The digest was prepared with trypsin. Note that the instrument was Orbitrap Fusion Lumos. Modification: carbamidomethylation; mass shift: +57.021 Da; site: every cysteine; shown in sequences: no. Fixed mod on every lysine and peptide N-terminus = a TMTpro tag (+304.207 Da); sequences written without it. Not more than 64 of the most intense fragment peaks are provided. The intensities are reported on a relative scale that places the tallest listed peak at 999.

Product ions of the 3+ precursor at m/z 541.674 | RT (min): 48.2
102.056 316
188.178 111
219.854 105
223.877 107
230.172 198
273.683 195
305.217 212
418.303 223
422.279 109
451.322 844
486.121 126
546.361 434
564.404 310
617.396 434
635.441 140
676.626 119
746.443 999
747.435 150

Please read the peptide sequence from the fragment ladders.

Neutral mass 1622.000 Da (precursor m/z 541.674, 3+).

y fragments, read from the C-terminus, starting with one water and one proton (19.018):
y1 451.322: +432.304 = K(+304.21)
y2 564.404: +113.082 = L/I
y3 635.441: +71.037 = A
Remainder from the last y ion to MH+: 987.57 = a gap (residues unknown)

Stepping through the b ions from the N-terminus, beginning from a proton (1.007):
b1 418.303: +417.296 = L/I with the terminal +304.21
b2 546.361: +128.058 = Q
b3 617.396: +71.035 = A
b4 746.443: +129.047 = E

Across the two ladders, b 746.443 to the complement of y 635.441: 242.13 = a gap consistent with E + L/I

The steps fix LQAE<242.13>ALK, where a mass stands for residues that they leave open. L = Leu or Ile.

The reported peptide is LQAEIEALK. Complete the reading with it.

- IE: calculated 242.127, observed 242.13
Whole peptide: calculated 1621.990 Da, measured 1622.000.

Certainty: almost certain
Matched peaks:
| m/z | ion |
|---|---|
| 451.322 | y1+ |
| 564.404 | y2+ |
| 635.441 | y3+ |
| 418.303 | b1+ |
| 546.361 | b2+ |
| 617.396 | b3+ |
| 746.443 | b4+ |
| 102.056 | immonium E |
| 305.217 | intact tag |